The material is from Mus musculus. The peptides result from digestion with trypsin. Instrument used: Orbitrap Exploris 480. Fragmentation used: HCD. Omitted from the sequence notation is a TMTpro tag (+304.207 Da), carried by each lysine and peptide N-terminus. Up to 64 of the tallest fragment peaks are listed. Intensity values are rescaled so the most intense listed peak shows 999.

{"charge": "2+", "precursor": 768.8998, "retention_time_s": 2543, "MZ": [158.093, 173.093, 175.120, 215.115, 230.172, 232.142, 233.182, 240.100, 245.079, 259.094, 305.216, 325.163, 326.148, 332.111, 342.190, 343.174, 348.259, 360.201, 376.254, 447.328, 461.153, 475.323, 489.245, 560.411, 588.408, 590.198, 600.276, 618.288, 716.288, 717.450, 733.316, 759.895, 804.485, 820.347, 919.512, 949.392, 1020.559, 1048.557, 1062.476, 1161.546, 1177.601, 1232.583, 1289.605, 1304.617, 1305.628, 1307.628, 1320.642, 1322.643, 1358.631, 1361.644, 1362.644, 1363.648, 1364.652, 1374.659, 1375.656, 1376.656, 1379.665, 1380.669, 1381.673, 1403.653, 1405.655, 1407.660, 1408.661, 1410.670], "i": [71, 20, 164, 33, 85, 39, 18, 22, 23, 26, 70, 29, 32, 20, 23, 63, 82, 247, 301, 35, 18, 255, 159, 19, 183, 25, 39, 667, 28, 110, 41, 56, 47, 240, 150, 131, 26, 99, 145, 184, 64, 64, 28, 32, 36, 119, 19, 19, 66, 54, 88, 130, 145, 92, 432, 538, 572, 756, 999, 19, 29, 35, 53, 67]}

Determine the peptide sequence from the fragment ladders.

The uncharged mass of the precursor at m/z 768.8998 (2+) is 1535.785 Da.

y-ion ladder, read starting at the C-terminus, from H2O plus a proton (19.018):
y1 175.120: +156.102 = R
y2 232.142: +57.022 = G
y3 360.201: +128.059 = Q
y4 489.245: +129.044 = E
y5 618.288: +129.043 = E
y6 733.316: +115.028 = D
y7 820.347: +87.031 = S
y8 949.392: +129.045 = E
y9 1062.476: +113.084 = L/I
y10 1161.546: +99.070 = V
Final y -> MH+: 375.25 = A with the terminal +304.21

Starting from a proton (1.007), the b series reads from the N-terminus:
b1 376.254: +375.247 = A with the terminal +304.21
b2 475.323: +99.069 = V
b3 588.408: +113.085 = L/I
b4 717.450: +129.042 = E
b5 804.485: +87.035 = S
b6 919.512: +115.027 = D
b7 1048.557: +129.045 = E
b8 1177.601: +129.044 = E
Spacing between the final b ion and MH+ minus water: 341.18 = a stretch that the mass alone does not identify

The matched peptide is AVIESDEEQGR, calculated mass 1535.775 Da. Caveat: nothing in these steps tells L from I.

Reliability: almost certain, 99%
Ion assignments: 158.093 = y1-NH3 | 175.120 = y1 | 215.115 = y2-NH3 | 232.142 = y2 | 245.079 = internal DE | 259.094 = internal EE | 305.216 = whole tag | 332.111 = internal ESD | 342.190 = y3-H2O | 343.174 = y3-NH3 | 348.259 = a1 | 360.201 = y3 | 376.254 = b1 | 447.328 = a2 | 461.153 = internal ESDE | 475.323 = b2 | 489.245 = y4 | 560.411 = a3 | 588.408 = b3 | 600.276 = y5-H2O | 618.288 = y5 | 716.288 = y6-NH3 | 717.450 = b4 | 733.316 = y6 | 759.895 = prec-H2O++ | 804.485 = b5 | 820.347 = y7 | 919.512 = b6 | 949.392 = y8 | 1020.559 = a7 | 1048.557 = b7 | 1062.476 = y9 | 1161.546 = y10 | 1177.601 = b8